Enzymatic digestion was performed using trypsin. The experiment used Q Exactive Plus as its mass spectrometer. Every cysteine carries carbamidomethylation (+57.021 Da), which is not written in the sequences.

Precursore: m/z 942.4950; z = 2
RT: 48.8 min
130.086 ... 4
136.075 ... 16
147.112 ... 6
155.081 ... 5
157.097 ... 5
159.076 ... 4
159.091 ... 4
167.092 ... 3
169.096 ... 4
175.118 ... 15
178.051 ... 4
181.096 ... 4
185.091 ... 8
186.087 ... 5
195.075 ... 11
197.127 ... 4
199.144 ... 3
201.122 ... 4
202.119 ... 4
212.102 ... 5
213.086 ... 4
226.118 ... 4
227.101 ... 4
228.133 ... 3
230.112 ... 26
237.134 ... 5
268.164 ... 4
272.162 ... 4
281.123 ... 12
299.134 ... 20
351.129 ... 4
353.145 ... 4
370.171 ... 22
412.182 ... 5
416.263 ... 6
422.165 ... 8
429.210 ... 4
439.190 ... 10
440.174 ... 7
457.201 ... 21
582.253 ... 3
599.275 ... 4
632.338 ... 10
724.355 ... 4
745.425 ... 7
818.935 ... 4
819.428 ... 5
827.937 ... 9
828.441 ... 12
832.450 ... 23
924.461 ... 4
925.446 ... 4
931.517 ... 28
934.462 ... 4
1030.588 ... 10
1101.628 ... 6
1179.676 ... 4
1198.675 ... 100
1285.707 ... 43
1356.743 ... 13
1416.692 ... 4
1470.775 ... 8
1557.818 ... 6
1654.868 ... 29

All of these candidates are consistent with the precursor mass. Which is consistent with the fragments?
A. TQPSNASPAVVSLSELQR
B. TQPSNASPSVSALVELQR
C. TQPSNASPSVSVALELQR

Result: A, TQPSNASPAVVSLSELQR. Number of matched b and y ions: 17 for A, 12 for B and 12 for C.

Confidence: confident, 99%
Annotation:
y1	175.118
y3	416.263
y5	632.338
y6	745.425
y7	832.450
y8	931.517
y9	1030.588
y10	1101.628
y11	1198.675
y12	1285.707
y13	1356.743
y14	1470.775
y15	1557.818
y16	1654.868
y16^2	827.937
b2	230.112
b6	599.275
y16-H2O^2	818.935
y16-NH3^2	819.428
b2-H2O	212.102
b2-NH3	213.086
b6-NH3	582.253
a2	202.119
internal PS-CO	157.097
internal AS	159.076
internal PA	169.096
internal PS	185.091
internal NA	186.087
internal VV	199.144
internal SL	201.122
internal QP	226.118
internal PAV	268.164
internal PSN-H2O	281.123
internal PSN	299.134
internal PSNA	370.171
internal PSNAS	457.201
y16^2 13C	828.441